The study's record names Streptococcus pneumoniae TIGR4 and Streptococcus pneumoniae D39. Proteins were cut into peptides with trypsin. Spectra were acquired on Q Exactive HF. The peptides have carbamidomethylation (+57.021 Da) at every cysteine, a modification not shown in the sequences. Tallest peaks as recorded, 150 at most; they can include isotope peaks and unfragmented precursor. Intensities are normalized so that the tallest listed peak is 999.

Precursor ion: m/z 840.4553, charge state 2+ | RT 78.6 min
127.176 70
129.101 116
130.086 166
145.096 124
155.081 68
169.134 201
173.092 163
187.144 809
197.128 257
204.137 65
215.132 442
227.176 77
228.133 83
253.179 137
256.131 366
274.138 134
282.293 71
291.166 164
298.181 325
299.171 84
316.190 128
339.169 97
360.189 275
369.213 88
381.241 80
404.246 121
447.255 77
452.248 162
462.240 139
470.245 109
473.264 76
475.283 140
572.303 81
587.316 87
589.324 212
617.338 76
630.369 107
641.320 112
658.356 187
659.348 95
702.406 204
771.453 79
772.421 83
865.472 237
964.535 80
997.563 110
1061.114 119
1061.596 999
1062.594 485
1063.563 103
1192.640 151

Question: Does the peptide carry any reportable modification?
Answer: No, there is none to report.

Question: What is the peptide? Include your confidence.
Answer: TLTATMPVYLNALSGK - 0.99

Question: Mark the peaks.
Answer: 1061.596 y10, 187.144 a2, 1062.594 y10 M+1, 298.181 b3-H2O, 360.189 int(PVY), 197.128 b2-H2O, 865.472 y8, 589.324 y6, 702.406 y7, 658.356 int(PVYLNA), 130.086 y1-NH3, 291.166 y3, 173.092 int(TA), 1192.640 y11, 475.283 y5, 274.138 y3-NH3, 316.190 b3, 145.096 int(TA-CO), 404.246 y4, 129.101 y1-H2O, 369.213 b4-H2O, 587.316 int(PVYLN), 299.171 int(LNA), 228.133 int(LN), 572.303 y6-NH3, 964.535 y9, 155.081 int(TA-H2O), 204.137 y2

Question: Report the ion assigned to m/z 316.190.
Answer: m/z 316.190 corresponds to b3, i.e. the first 3 residues (TLT), charge 1+.

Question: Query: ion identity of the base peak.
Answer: m/z 1061.596: y10, the last 10 residues (PVYLNALSGK), charge 1+.